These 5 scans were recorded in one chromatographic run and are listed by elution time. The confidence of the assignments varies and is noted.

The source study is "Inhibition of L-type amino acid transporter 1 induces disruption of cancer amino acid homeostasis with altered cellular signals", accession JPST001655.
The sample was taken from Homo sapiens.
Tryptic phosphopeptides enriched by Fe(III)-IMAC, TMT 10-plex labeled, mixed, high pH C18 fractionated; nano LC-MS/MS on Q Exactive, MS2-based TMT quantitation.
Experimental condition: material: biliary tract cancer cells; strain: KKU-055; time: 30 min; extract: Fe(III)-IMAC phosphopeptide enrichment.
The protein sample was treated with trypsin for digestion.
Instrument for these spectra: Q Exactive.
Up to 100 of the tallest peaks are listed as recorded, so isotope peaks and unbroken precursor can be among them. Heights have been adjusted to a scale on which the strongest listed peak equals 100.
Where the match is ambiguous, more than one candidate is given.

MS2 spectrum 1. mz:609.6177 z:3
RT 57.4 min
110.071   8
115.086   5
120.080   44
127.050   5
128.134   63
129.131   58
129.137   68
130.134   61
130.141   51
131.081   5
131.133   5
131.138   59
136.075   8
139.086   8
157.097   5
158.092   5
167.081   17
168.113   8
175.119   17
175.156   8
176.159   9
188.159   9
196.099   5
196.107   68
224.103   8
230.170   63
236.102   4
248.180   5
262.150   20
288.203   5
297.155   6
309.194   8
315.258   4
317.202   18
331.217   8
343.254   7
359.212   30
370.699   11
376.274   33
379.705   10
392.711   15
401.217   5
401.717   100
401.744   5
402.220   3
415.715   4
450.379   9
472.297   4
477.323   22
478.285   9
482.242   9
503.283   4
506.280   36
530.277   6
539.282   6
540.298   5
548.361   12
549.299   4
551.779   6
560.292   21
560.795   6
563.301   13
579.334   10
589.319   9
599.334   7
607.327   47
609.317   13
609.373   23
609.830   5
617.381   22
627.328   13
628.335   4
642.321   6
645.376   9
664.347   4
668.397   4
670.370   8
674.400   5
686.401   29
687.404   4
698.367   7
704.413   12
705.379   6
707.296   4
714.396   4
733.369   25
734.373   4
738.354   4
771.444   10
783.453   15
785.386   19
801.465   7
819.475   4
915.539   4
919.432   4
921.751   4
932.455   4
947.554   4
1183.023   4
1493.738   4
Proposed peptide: [TMT6plex]-EFTGS[Phospho]PPSS[Phospho]ATK[TMT6plex]
Estimated probability: 95%
Modified residues: a TMT 6/10/11-plex tag on the N-terminus, phosphorylation on S5, phosphorylation on S9 and a TMT 6/10/11-plex tag on K12
Calculated mass: 1825.8306 Da
Mass error: +0.4 ppm
Annotation:
  120.080 F immonium
  128.134 reporter ion
  129.131 reporter ion
  129.137 reporter ion
  130.134 reporter ion
  130.141 reporter ion
  131.133 reporter ion
  131.138 reporter ion
  230.170 tag ion
  309.194 y4-H3PO4^2+
  331.217 a1
  359.212 b1
  376.274 y1
  477.323 y2
  478.285 a2
  506.280 b2
  548.361 y3
  579.334 a3
  589.319 b3-H2O
  607.327 b3
  617.381 y4-H3PO4
  664.347 b4
  704.413 y5-H3PO4
  733.369 b5-H3PO4
  734.373 b5-H3PO4 isotope
  801.465 y6-H3PO4

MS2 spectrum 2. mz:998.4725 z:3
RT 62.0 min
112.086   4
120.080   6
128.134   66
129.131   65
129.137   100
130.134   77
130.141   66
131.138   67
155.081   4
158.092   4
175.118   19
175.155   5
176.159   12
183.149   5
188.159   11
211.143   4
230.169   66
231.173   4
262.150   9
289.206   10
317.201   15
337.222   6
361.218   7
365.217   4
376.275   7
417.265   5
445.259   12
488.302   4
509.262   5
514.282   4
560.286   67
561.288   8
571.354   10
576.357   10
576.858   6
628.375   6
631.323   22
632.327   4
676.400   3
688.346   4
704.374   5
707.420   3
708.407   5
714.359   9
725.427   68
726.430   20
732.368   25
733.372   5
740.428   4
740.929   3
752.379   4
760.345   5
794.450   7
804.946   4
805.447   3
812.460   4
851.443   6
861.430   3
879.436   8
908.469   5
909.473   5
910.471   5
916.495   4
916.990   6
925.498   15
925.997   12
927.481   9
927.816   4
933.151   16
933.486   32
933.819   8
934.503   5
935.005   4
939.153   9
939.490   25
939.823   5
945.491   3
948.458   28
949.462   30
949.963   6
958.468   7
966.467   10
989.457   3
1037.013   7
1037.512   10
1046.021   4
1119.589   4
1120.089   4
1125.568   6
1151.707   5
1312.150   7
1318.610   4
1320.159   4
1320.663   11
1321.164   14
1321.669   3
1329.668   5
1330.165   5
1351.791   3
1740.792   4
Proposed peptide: [TMT6plex]-SQDATFS[Phospho]PGSEQAEK[TMT6plex]S[Phospho]PGPIVSR
Estimated probability: 70%
Competing matches: [TMT6plex]-SQDATFSPGS[Phospho]EQAEK[TMT6plex]S[Phospho]PGPIVSR, probability 25%
The fragments leave the site open.
Annotation for the first candidate:
  112.086 R-NH3 immonium
  120.080 F immonium
  128.134 reporter ion
  129.131 reporter ion
  129.137 reporter ion
  130.134 reporter ion
  130.141 reporter ion
  131.138 reporter ion
  155.081 internal PG
  158.092 y1-NH3
  175.118 y1
  183.149 internal PI-CO
  211.143 internal PI
  230.169 tag ion
  231.173 tag ion isotope
  262.150 y2
  289.206 a1
  317.201 b1
  361.218 y3
  365.217 internal PGPI
  417.265 a2
  445.259 b2
  560.286 b3
  561.288 b3 isotope
  571.354 y5
  576.357 y9-H3PO4^2+
  576.858 y9-H3PO4^2+ isotope
  628.375 y6
  631.323 b4
  632.327 b4 isotope
  676.400 y11-H3PO4^2+
  704.374 a5
  707.420 y7-H2O
  708.407 y7-NH3
  714.359 b5-H2O
  725.427 y7
  726.430 y7 isotope
  732.368 b5
  733.372 b5 isotope
  740.428 y12-H3PO4^2+
  740.929 y12-H3PO4^2+ isotope
  794.450 y8-H3PO4
  804.946 y13-H3PO4^2+
  805.447 y13-H3PO4^2+ isotope
  851.443 a6
  861.430 b6-H2O
  879.436 b6
  925.498 y16-H3PO4^2+
  925.997 y16-H3PO4^2+ isotope
  948.458 b7-H3PO4
  949.462 b7-H3PO4 isotope
  1151.707 y9-H3PO4
  1318.610 b11-H3PO4
  1351.791 y11-H3PO4

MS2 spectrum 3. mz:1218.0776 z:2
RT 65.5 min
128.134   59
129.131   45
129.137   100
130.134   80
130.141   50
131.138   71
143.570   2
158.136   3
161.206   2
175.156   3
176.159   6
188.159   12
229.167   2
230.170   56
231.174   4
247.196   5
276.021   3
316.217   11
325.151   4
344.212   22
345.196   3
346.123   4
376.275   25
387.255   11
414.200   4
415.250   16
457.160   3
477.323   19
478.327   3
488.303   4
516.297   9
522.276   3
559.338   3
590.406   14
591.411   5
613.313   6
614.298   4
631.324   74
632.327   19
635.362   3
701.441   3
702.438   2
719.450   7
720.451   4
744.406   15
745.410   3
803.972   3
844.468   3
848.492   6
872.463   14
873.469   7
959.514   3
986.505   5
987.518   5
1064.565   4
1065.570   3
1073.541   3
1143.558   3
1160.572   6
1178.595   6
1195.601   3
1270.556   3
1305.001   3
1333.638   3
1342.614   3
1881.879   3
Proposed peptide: [TMT6plex]-NATDLQNSS[Phospho]MSEEELTK[TMT6plex]
Estimated probability: 85%
Competing matches: [TMT6plex]-NATDLQNSSMS[Phospho]EEELTK[TMT6plex], probability 5%; [TMT6plex]-NATDLQNS[Phospho]SMSEEELTK[TMT6plex], probability 5%
The fragments leave the site open.
Modified residues: a TMT 6/10/11-plex tag on the N-terminus, phosphorylation on S9 and a TMT 6/10/11-plex tag on K17
Calculated mass: 2434.1340 Da
Mass error: +2.7 ppm
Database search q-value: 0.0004
Annotation for the first candidate:
  128.134 reporter ion
  129.131 reporter ion
  129.137 reporter ion
  130.134 reporter ion
  130.141 reporter ion
  131.138 reporter ion
  230.170 tag ion
  231.174 tag ion isotope
  316.217 a1
  344.212 b1
  346.123 internal SEE
  376.275 y1
  387.255 a2
  415.250 b2
  477.323 y2
  478.327 y2 isotope
  488.303 a3
  516.297 b3
  590.406 y3
  591.411 y3 isotope
  613.313 b4-H2O
  614.298 b4-NH3
  631.324 b4
  632.327 b4 isotope
  701.441 y4-H2O
  719.450 y4
  720.451 y4 isotope
  744.406 b5
  745.410 b5 isotope
  844.468 a6
  848.492 y5
  872.463 b6
  873.469 b6 isotope
  959.514 y6-H2O
  986.505 b7
  1064.565 y7
  1065.570 y7 isotope
  1073.541 b8
  1195.601 y8

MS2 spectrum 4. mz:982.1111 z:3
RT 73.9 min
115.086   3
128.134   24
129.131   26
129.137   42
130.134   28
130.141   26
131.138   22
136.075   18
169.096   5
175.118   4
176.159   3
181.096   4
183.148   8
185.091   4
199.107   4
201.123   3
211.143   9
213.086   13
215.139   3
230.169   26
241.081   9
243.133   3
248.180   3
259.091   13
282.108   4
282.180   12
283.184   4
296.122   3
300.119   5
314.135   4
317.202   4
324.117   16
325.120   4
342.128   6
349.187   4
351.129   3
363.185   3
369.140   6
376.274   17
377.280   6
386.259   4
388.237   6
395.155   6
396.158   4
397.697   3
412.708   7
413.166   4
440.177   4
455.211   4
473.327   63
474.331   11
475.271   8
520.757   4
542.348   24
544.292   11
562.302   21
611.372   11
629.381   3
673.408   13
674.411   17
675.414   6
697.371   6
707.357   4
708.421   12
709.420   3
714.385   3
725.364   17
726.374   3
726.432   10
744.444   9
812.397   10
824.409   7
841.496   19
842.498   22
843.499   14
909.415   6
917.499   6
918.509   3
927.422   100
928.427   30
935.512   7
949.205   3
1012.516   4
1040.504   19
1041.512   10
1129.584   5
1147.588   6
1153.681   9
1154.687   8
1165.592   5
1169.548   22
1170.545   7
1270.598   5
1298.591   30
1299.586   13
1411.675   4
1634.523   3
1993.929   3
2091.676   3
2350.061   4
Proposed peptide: [TMT6plex]-SASSYSDIEEIAT[Phospho]PDSSAPSS[Phospho]PK[TMT6plex]
Estimated probability: 50%
Competing matches: [TMT6plex]-SASSYSDIEEIATPDS[Phospho]SAPSS[Phospho]PK[TMT6plex], probability 25%; [TMT6plex]-SASSYSDIEEIATPDSS[Phospho]APSS[Phospho]PK[TMT6plex], probability 20%
The fragments leave the site open.
Annotation for the first candidate:
  128.134 reporter ion
  129.131 reporter ion
  129.137 reporter ion
  130.134 reporter ion
  130.141 reporter ion
  131.138 reporter ion
  136.075 Y immonium
  169.096 internal AP
  185.091 internal PS
  213.086 internal PD
  215.139 internal IE-CO
  230.169 tag ion
  241.081 internal EE-H2O
  243.133 internal IE
  259.091 internal EE
  282.108 internal PDS-H2O
  300.119 internal PDS
  317.202 b1
  376.274 y1
  377.280 y1 isotope
  388.237 b2
  412.708 y5^2+
  473.327 y2
  474.331 y2 isotope
  475.271 b3
  542.348 y3-H3PO4
  544.292 b4-H2O
  562.302 b4
  629.381 y4-H3PO4
  697.371 a5
  707.357 b5-H2O
  725.364 b5
  726.374 b5 isotope
  726.432 y5-H3PO4
  812.397 b6
  824.409 y5
  909.415 b7-H2O
  927.422 b7
  928.427 b7 isotope
  1012.516 a8
  1040.504 b8
  1041.512 b8 isotope
  1169.548 b9
  1170.545 b9 isotope
  1270.598 a10
  1298.591 b10
  1299.586 b10 isotope
  1411.675 b11

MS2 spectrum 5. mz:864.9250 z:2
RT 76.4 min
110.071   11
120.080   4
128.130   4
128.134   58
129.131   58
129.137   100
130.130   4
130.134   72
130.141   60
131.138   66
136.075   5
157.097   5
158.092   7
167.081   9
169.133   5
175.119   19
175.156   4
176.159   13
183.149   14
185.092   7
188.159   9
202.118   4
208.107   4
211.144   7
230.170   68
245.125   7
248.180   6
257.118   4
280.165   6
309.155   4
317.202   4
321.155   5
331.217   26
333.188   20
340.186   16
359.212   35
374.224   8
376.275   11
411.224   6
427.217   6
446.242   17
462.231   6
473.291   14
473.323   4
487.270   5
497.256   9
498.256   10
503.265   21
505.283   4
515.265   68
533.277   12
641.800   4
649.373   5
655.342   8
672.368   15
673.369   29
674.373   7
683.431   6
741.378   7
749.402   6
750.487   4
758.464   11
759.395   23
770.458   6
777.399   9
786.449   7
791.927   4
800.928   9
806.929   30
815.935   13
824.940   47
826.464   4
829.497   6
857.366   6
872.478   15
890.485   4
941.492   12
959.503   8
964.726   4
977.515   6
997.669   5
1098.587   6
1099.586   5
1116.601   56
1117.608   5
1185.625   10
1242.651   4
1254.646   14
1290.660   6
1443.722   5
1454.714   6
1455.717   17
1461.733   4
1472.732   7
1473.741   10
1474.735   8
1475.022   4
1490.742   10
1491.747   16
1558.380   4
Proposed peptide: [TMT6plex]-ESS[Phospho]PFLSPLEASR
Estimated probability: 75%
Competing matches: [TMT6plex]-ESSPFLS[Phospho]PLEASR, probability 20%
The fragments leave the site open.
Annotation for the first candidate:
  120.080 F immonium
  128.130 reporter ion
  128.134 reporter ion
  129.131 reporter ion
  129.137 reporter ion
  130.130 reporter ion
  130.134 reporter ion
  130.141 reporter ion
  131.138 reporter ion
  158.092 y1-NH3
  175.119 y1
  230.170 tag ion
  245.125 y2-NH3
  331.217 a1
  333.188 y3
  340.186 internal PLE
  359.212 b1
  411.224 internal PLEA
  427.217 internal SPLE
  446.242 b2
  462.231 y4
  498.256 internal PLEAS
  515.265 b3-H3PO4
  655.342 y6-NH3
  672.368 y6
  741.378 y7-H2O
  759.395 y7
  815.935 precursor-H3PO4^2+
  857.366 b5
  872.478 y8
  959.503 b7-H3PO4
  1098.587 y10-H2O
  1099.586 y10-H2O isotope
  1116.601 y10
  1117.608 y10 isotope
  1185.625 y11-H3PO4